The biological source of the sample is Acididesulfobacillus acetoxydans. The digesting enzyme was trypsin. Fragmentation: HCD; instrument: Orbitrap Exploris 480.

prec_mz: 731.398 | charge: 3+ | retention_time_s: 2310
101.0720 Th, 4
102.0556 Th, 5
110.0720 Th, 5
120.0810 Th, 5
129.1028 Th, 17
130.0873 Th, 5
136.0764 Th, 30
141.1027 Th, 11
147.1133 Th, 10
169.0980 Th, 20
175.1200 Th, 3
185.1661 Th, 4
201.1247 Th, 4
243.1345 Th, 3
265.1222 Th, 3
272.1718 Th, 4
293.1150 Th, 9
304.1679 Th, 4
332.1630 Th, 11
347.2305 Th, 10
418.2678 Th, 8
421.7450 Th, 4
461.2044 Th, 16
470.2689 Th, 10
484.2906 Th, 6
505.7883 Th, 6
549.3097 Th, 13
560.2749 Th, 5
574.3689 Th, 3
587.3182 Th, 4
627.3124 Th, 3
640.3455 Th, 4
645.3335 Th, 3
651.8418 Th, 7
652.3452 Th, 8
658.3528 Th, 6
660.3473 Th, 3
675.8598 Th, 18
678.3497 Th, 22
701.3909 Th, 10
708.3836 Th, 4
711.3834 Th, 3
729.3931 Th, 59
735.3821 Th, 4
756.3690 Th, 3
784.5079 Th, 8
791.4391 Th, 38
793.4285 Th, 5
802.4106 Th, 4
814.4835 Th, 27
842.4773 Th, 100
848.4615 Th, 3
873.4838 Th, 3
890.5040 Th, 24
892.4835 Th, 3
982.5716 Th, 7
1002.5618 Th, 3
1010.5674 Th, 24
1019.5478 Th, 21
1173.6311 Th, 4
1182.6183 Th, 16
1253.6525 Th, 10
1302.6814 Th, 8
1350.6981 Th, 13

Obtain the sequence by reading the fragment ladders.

In neutral form, the 3+ precursor at m/z 731.398 has a mass of 2191.172 Da.

Take water plus a proton (19.018) as the start and read the y series from the C-terminus:
y1 147.1133: +128.0955 = K
y3 347.2305: +200.1172 = a gap (could be L/I + S, or T + V, in either order)
y4 418.2678: +71.0373 = A
y5 549.3097: +131.0419 = M
y6 678.3497: +129.0400 = E
y7 791.4391: +113.0894 = L/I
y8 890.5040: +99.0649 = V
y9 1019.5478: +129.0438 = E
y10 1182.6183: +163.0705 = Y
y11 1253.6525: +71.0342 = A
y12 1350.6981: +97.0456 = P
Last y -> MH+ (whole peptide): 841.48 = residues left unassigned

We read the b series from the N-terminus, starting from a proton (1.007):
b? 484.2906: +483.2833 = residues left unassigned
b? 658.3528: +174.0622 = a gap (could be A + C, or S + S, in either order)
b? 729.3931: +71.0403 = A
b? 842.4773: +113.0842 = L/I
b? 1010.5674: +168.0901 = a gap (could be A + P, in either order)
b? 1173.6311: +163.0637 = Y
b? 1302.6814: +129.0503 = E

Together the steps give [gap 483.2833][gap 174.0622]ALPAYEVLEMA[gap 200.1172]K, with each open stretch written as its mass. Each L may be isoleucine.

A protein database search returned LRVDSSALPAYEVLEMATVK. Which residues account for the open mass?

483.2833 Da is LRVD, whose residues add up to 483.281.
174.0622 Da is SS, whose residues add up to 174.064.
200.1172 Da is TV, whose residues add up to 200.116.
Total: 2191.156 Da calculated, 2191.172 Da from the precursor.

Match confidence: 99%
What each peak is: {"102.0556": "E immonium", "129.1028": "y1-H2O", "130.0873": "y1-NH3", "136.0764": "Y immonium", "141.1027": "int(PA-CO)", "147.1133": "y1", "169.0980": "int(PA)", "201.1247": "y4-NH3++", "243.1345": "int(LE)", "265.1222": "int(YE-CO)", "293.1150": "int(YE)", "332.1630": "int(PAY)", "347.2305": "y3", "418.2678": "y4", "421.7450": "b8++", "461.2044": "int(PAYE)", "470.2689": "b9++", "484.2906": "b4", "505.7883": "b10++", "549.3097": "y5", "560.2749": "int(PAYEV)", "587.3182": "b11++", "640.3455": "b6-H2O", "651.8418": "b12++", "652.3452": "b12++ 13C", "658.3528": "b6", "660.3473": "y6-H2O", "675.8598": "y12++", "678.3497": "y6", "711.3834": "b7-H2O", "729.3931": "b7", "791.4391": "y7", "814.4835": "a8", "842.4773": "b8", "873.4838": "y8-NH3", "890.5040": "y8", "982.5716": "a10", "1010.5674": "b10", "1019.5478": "y9", "1173.6311": "b11", "1182.6183": "y10", "1253.6525": "y11", "1302.6814": "b12", "1350.6981": "y12"}